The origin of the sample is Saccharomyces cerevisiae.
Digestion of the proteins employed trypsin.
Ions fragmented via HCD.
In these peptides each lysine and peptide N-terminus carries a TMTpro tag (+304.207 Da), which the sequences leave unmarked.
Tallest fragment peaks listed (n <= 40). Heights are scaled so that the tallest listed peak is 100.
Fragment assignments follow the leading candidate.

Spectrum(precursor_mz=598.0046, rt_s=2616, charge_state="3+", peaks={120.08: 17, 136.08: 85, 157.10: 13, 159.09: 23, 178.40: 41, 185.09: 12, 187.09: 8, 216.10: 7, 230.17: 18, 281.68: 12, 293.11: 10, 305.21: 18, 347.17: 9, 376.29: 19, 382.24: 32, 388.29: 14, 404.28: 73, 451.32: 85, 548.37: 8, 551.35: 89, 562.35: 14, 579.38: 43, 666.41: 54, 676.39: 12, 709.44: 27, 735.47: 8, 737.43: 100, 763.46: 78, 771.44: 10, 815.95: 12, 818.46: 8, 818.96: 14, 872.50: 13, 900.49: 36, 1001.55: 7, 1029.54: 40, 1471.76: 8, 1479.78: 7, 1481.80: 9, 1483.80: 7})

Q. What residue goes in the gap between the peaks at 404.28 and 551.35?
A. It works out to 147.07, which fits phenylalanine (F) (residue mass 147.07).

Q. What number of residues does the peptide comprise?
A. Residue count: 9.

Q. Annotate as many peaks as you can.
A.
| m/z | ion |
|---|---|
| 120.08 | immonium F |
| 136.08 | immonium Y |
| 157.10 | int PS-28 |
| 159.09 | immonium W |
| 185.09 | int PS |
| 216.10 | int SQ |
| 281.68 | y2-17(2+) |
| 293.11 | int YE |
| 305.21 | intact tag |
| 376.29 | a1 |
| 382.24 | y4(2+) |
| 404.28 | b1 |
| 451.32 | y1 |
| 551.35 | b2 |
| 562.35 | y2-17 |
| 579.38 | y2 |
| 666.41 | y3 |
| 709.44 | a3 |
| 737.43 | b3 |
| 763.46 | y4 |
| 872.50 | a4 |
| 900.49 | b4 |
| 1001.55 | a5 |
| 1029.54 | b5 |

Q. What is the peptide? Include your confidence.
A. VFWYEPSQK (99%)

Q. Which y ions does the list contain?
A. y1, y2, y3 and y4.